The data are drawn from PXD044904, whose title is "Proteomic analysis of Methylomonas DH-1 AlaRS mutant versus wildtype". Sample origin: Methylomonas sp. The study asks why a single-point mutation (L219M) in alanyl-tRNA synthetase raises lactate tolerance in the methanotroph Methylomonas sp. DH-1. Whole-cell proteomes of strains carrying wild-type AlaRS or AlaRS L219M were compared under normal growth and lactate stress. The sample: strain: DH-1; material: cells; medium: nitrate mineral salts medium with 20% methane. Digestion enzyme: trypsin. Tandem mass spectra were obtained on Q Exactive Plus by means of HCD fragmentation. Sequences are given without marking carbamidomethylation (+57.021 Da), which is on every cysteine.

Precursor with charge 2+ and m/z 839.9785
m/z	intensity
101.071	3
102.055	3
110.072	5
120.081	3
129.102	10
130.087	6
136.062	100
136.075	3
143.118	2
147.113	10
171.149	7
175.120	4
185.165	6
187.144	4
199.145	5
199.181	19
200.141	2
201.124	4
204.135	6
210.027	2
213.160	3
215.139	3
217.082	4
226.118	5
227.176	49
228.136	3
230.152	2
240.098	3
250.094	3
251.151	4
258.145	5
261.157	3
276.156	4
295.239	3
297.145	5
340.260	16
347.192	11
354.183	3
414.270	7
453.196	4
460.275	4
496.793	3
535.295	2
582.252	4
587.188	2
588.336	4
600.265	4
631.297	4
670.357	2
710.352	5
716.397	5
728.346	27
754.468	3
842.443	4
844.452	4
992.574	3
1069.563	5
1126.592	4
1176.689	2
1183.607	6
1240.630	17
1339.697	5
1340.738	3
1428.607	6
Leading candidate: LLLVGGGPQQQQIAEK
P(correct): 0.99
Theoretical neutral mass: 1677.9414 Da | Precursor mass error: +0.6 ppm | Intensity explained: 41% | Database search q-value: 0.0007 | Protein match: Glycosyltransferase WbuB (A1356_20975, A0A291ILL9) | Residues whose order the peaks leave open: P8-Q9
Fragment matches: 101.071 [imm Q]; 102.055 [imm E]; 129.102 [y1-18]; 130.087 [y1-17]; 147.113 [y1]; 199.181 [a2]; 227.176 [b2]; 258.145 [y2-18]; 276.156 [y2]; 340.260 [b3]; 347.192 [y3]; 460.275 [y4]; 588.336 [y5]; 670.357 [y13^2+]; 716.397 [y6]; 844.452 [y7]; 1069.563 [y9]; 1126.592 [y10]; 1183.607 [y11]; 1240.630 [y12]; 1339.697 [y13]